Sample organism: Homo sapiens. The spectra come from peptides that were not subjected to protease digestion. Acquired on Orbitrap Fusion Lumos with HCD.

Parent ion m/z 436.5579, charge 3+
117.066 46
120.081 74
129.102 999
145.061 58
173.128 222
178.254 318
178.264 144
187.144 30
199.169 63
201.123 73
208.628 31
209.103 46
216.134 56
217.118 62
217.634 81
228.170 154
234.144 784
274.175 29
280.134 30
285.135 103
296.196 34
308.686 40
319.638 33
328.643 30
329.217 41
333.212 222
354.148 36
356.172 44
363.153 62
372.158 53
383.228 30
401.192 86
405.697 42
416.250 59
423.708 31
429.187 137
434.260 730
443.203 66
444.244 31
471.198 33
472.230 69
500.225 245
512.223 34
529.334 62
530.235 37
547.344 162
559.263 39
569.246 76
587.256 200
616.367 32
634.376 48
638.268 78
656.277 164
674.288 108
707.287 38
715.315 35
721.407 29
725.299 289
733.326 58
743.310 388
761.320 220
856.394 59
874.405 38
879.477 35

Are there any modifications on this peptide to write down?
Nope.

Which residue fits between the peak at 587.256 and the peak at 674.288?
Measured gap 87.032 versus residue mass 87.032: a match to serine (S).

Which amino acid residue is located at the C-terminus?
Serine, i.e. S.

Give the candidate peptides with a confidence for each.
GSFHASSSLTVKS
Certainty: almost certain

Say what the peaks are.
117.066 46 a2
120.081 74 immonium F
129.102 999 unassigned
145.061 58 b2
173.128 222 internal SL-28
178.254 318 unassigned
178.264 144 unassigned
187.144 30 unassigned
199.169 63 unassigned
201.123 73 internal SL
208.628 31 y4-18^2
209.103 46 internal HA
216.134 56 y2-18
217.118 62 y2-17
217.634 81 y4^2
228.170 154 internal VK
234.144 784 y2
274.175 29 y5^2
280.134 30 unassigned
285.135 103 internal FH
296.196 34 unassigned
308.686 40 y6-18^2
319.638 33 unassigned
328.643 30 b7-18^2
329.217 41 internal TVK
333.212 222 y3
354.148 36 unassigned
356.172 44 internal FHA
363.153 62 unassigned
372.158 53 b8-18^2
383.228 30 unassigned
401.192 86 a4
405.697 42 unassigned
416.250 59 y4-18
423.708 31 unassigned
429.187 137 b4
434.260 730 y4
443.203 66 internal SFHA
444.244 31 unassigned
471.198 33 unassigned
472.230 69 a5
500.225 245 b5
512.223 34 unassigned
529.334 62 y5-18
530.235 37 unassigned
547.344 162 y5
559.263 39 a6
569.246 76 b6-18
587.256 200 b6
616.367 32 y6-18
634.376 48 y6
638.268 78 unassigned
656.277 164 b7-18
674.288 108 b7
707.287 38 unassigned
715.315 35 unassigned
721.407 29 y7
725.299 289 unassigned
733.326 58 a8
743.310 388 b8-18
761.320 220 b8
856.394 59 b9-18
874.405 38 b9
879.477 35 y9

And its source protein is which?
IgG receptor FcRn large subunit p51 (FCGRT, P55899), residues 255 to 267.

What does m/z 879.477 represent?
At m/z 879.477: y9, corresponding to the last 9 residues (ASSSLTVKS), charge 1+.